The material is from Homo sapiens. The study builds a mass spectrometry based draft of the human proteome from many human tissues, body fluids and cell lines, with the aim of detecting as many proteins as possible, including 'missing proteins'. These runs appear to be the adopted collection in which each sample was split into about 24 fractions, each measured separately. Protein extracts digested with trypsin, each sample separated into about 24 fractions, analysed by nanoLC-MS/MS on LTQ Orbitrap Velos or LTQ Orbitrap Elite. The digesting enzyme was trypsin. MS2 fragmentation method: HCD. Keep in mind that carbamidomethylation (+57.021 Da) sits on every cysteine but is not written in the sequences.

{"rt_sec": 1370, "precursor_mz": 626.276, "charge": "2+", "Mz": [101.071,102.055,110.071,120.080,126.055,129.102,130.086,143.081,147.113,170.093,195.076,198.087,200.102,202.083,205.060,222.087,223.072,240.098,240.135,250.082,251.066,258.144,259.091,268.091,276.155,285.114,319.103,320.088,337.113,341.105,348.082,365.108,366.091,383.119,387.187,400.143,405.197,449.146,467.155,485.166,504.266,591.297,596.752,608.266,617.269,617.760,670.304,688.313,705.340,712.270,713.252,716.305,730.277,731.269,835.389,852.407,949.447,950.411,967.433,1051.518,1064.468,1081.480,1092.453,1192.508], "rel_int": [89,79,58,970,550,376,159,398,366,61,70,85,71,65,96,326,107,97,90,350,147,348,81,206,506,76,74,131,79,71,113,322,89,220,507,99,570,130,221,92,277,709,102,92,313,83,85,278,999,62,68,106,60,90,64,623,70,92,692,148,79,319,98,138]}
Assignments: 147.113 is y1; 276.155 is y2; 405.197 is y3; 504.266 is y4; 591.297 is y5; 705.340 is y6; 852.407 is y7; 967.433 is y8; 1081.480 is y9; 400.143 is b3; 129.102 is y1-H2O; 130.086 is y1-NH3; 258.144 is y2-H2O; 387.187 is y3-H2O; 688.313 is y6-NH3; 835.389 is y7-NH3; 950.411 is y8-NH3; 268.091 is b2-NH3; 383.119 is b3-NH3; 730.277 is b6-H2O; 143.081 is a1; 617.269 is prec-H2O 2+; 617.760 is prec-NH3 2+; 202.083 is int. NS; 259.091 is int. EE; 101.071 is immonium Q; 102.055 is immonium E; 120.080 is immonium F
Proposed sequence: [+42.0106]-QNDFNSVEEK
P(correct): 99%
Could also be: none
Calculated mass: 1250.5415 Da
Explained intensity: 67%
Protein: Complement component C7 (C7, P10643)
Residues: 326-335
Protein's organism: Homo sapiens
Measured neutral mass: 1250.537 Da